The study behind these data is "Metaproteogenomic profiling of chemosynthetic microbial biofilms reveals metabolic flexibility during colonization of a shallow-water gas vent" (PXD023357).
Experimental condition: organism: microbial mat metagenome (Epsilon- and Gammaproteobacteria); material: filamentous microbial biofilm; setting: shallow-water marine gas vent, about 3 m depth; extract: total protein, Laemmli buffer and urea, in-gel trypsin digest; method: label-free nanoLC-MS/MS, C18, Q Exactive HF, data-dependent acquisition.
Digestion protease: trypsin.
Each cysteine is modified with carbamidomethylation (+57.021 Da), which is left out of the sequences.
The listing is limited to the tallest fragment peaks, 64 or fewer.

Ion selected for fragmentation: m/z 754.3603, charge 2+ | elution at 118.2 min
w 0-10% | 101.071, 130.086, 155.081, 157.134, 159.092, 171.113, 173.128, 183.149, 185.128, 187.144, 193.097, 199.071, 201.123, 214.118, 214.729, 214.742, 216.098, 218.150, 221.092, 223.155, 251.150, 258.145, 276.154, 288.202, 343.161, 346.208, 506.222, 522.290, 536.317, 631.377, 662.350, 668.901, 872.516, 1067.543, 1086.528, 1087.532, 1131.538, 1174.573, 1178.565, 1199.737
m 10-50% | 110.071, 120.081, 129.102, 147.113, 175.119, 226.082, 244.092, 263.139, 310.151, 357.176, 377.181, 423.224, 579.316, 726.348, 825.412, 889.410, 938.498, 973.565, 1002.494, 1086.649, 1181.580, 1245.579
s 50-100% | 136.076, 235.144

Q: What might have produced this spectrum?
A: {"YVNELYM[Oxidation]GVFEK": 0.99}

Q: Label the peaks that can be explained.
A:
136.076,imm. Y
235.144,a2
889.410,y7
423.224,y3
263.139,b2
825.412,y7-64
129.102,y1-18
244.092,internal NE
1181.580,y10-64
147.113,y1
1245.579,y10
357.176,internal NEL
579.316,y5
1002.494,y8
726.348,y6
120.081,imm. F
938.498,y8-64
377.181,b3
226.082,internal NE-18
216.098,internal NE-28
130.086,y1-17
258.145,y2-18
662.350,y6-64
276.154,y2
1067.543,y9-64
506.222,b4
1131.538,y9
343.161,internal VNE
214.118,internal VN
522.290,y4

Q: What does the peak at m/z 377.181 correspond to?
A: m/z 377.181, ion b3, the first 3 residues (YVN), charge 1+.

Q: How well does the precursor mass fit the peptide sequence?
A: The theoretical m/z is 754.3605, which gives an error of -0.3 ppm.

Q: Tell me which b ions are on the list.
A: b2, b3 and b4.

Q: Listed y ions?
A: y1, y2, y3, y4, y5, y6, y7, y8, y9 and y10.